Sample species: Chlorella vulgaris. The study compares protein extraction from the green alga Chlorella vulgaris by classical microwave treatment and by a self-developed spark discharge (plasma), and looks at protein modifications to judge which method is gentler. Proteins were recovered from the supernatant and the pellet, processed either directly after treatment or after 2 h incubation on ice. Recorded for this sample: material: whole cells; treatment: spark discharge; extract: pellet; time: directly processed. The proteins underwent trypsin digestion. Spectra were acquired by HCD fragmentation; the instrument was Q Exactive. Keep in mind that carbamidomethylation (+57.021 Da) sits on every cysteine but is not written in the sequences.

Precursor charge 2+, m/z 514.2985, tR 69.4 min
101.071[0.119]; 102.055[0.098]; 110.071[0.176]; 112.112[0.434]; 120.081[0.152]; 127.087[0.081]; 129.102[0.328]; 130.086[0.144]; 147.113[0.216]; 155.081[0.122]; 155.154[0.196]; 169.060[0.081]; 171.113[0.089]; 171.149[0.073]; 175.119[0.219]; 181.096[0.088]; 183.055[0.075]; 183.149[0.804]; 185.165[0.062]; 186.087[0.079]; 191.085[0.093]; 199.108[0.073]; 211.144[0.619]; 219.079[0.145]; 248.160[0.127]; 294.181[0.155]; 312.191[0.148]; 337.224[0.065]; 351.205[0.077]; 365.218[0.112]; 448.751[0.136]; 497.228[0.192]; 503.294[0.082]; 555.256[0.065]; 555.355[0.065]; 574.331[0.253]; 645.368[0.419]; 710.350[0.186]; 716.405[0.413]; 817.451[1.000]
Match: (+26)-IATAAAQLSR
Conf.: likely
Peak labels:
101.071[0.119] = imm(Q); 102.055[0.098] = n/a; 110.071[0.176] = n/a; 112.112[0.434] = a1; 120.081[0.152] = n/a; 127.087[0.081] = n/a; 129.102[0.328] = n/a; 130.086[0.144] = n/a; 147.113[0.216] = n/a; 155.081[0.122] = n/a; 155.154[0.196] = n/a; 169.060[0.081] = n/a; 171.113[0.089] = n/a; 171.149[0.073] = n/a; 175.119[0.219] = y1; 181.096[0.088] = n/a; 183.055[0.075] = n/a; 183.149[0.804] = a2; 185.165[0.062] = n/a; 186.087[0.079] = n/a; 191.085[0.093] = n/a; 199.108[0.073] = n/a; 211.144[0.619] = b2; 219.079[0.145] = n/a; 248.160[0.127] = n/a; 294.181[0.155] = b3-H2O; 312.191[0.148] = b3; 337.224[0.065] = n/a; 351.205[0.077] = n/a; 365.218[0.112] = b4-H2O; 448.751[0.136] = n/a; 497.228[0.192] = n/a; 503.294[0.082] = y4; 555.256[0.065] = n/a; 555.355[0.065] = n/a; 574.331[0.253] = y5; 645.368[0.419] = y6; 710.350[0.186] = n/a; 716.405[0.413] = y7; 817.451[1.000] = y8